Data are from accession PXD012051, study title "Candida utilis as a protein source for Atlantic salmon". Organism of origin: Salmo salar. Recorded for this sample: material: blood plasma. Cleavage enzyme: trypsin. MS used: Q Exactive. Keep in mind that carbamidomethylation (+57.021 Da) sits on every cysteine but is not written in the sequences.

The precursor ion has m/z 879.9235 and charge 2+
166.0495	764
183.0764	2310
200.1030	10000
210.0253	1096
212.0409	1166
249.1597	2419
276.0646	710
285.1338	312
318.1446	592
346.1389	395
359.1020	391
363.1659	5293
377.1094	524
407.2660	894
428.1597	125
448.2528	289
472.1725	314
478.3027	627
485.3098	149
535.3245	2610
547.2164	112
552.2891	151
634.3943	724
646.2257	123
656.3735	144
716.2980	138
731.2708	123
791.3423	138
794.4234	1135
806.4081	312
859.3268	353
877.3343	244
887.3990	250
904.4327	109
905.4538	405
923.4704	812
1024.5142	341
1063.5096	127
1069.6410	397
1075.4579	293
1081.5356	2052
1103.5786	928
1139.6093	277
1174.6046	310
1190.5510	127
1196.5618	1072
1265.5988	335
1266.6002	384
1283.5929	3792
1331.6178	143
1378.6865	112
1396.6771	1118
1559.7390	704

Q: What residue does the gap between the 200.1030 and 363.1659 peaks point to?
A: Taking the difference yields 163.0629, in agreement with tyrosine (Y), residue mass 163.0633.

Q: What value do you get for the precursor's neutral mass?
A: 1757.832 Da, found by subtracting 1.00728 from the m/z and multiplying the difference by 2.

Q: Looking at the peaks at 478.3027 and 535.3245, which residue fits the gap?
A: The observed gap, 57.0218, agrees with the residue mass of glycine (G), 57.0215.

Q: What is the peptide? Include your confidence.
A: AQYISDGTECVGAFLK (confidence 99%)

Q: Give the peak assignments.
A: 183.0764 (b2-NH3), 200.1030 (b2), 346.1389 (b3-NH3), 363.1659 (b3), 407.2660 (y3), 478.3027 (y4), 535.3245 (y5), 634.3943 (y6), 794.4234 (y7), 905.4538 (y8-H2O), 923.4704 (y8), 1024.5142 (y9), 1081.5356 (y10), 1196.5618 (y11), 1283.5929 (y12), 1396.6771 (y13), 1559.7390 (y14)

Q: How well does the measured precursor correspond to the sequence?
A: With a calculated m/z of 879.9220, the error comes to +1.7 ppm.

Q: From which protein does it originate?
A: LOW QUALITY PROTEIN: complement C3 (LOC106586139, A0A1S3PMF1), residues 700 to 715.

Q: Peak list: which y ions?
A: y3, y4, y5, y6, y7, y8, y9, y10, y11, y12, y13 and y14.

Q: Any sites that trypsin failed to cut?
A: None were missed.